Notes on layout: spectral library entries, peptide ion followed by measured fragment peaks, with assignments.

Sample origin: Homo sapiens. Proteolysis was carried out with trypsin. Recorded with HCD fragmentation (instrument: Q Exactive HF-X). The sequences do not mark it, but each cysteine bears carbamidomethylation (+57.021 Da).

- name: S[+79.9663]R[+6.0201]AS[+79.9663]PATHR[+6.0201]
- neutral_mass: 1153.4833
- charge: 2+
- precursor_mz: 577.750
(232.150 0.019) = b2-H3PO4
(250.163 0.016)
(268.173 0.016)
(303.188 0.045) = b3-H3PO4
(318.198 0.033) = y2
(330.127 0.011) = b2
(372.209 0.193)
(390.218 0.016)
(413.731 0.020)
(419.246 0.023) = y3
(445.262 0.031) = y8-H3PO4++
(448.755 0.014)
(449.254 0.029)
(457.761 0.022)
(458.259 0.027)
(459.260 0.038)
(462.253 0.015)
(465.274 0.010)
(470.186 0.076) = b4-H3PO4
(470.273 0.024)
(470.769 0.121)
(471.262 0.083)
(479.281 0.123)
(479.774 1.000)
(480.792 0.047)
(488.282 0.037)
(488.778 0.309)
(494.251 0.013) = y8++
(498.240 0.023)
(506.754 0.012)
(510.751 0.015)
(511.242 0.018)
(519.262 0.017)
(519.756 0.108)
(528.267 0.103)
(528.762 0.833) = p-H3PO4++
(537.766 0.041)
(569.326 0.020) = y5-H2O
(570.313 0.014) = y5-NH3
(586.334 0.011)
(587.337 0.271) = y5
(638.275 0.011) = b6-H3PO4
(656.365 0.023)
(721.317 0.015)
(727.394 0.028) = y7-H3PO4
(736.323 0.010) = y6-H2O
(754.333 0.014) = y6
(778.407 0.024)
(796.417 0.011)
(858.384 0.011)
(876.389 0.010) = b8-H3PO4
//
Confidence: 99%